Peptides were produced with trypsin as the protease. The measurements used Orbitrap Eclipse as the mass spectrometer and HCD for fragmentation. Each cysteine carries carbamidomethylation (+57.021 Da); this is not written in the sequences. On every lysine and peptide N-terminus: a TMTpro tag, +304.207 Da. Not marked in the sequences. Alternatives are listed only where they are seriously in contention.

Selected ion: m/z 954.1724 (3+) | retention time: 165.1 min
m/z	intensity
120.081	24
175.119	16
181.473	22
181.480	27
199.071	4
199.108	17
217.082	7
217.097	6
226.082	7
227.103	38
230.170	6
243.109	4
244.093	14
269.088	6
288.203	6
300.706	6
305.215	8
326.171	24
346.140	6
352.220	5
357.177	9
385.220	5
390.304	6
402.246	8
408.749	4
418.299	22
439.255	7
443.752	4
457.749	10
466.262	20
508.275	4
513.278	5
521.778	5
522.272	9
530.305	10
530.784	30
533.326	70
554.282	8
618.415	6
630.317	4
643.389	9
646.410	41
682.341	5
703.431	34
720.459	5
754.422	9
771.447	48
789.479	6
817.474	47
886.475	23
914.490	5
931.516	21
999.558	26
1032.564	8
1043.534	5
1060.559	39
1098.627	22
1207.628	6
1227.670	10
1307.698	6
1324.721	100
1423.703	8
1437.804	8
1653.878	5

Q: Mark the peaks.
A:
1324.721 y11
533.326 b2
771.447 y6
817.474 b5
646.410 b3
1060.559 b7
227.103 PE internal
703.431 b4
999.558 y8
120.081 imm F
326.171 PEV internal
886.475 y7
1098.627 y9
418.299 b1
931.516 b6
199.108 PE-CO internal
175.119 y1
244.093 NE internal
530.305 y4
1227.670 y10
643.389 y5
357.177 LDQ internal
754.422 y6-NH3
554.282 PEVLD internal
1423.703 b10
402.246 y3
305.215 intact tag
1032.564 a7
1437.804 y12
217.082 SE internal
439.255 LPEV internal
226.082 NE-H2O internal
390.304 a1
789.479 a5
1207.628 b8
618.415 a3
288.203 y2
1307.698 y11-NH3
513.278 y4-NH3
1043.534 b7-NH3
385.220 y3-NH3
1653.878 y14
682.341 PEVLDQ internal
914.490 b6-NH3
199.071 SE-H2O internal
243.109 QN internal

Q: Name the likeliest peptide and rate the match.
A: LDLGNNEFSELPEVLDQIQNLR (very strong, 99%)

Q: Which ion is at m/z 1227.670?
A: Peak at m/z 1227.670, assigned y10: the last 10 residues (EVLDQIQNLR), charge 1+.

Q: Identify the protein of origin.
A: Leucine-rich repeat-containing protein 7 (Lrrc7, Q80TE7, Mus musculus), residues 189 to 210.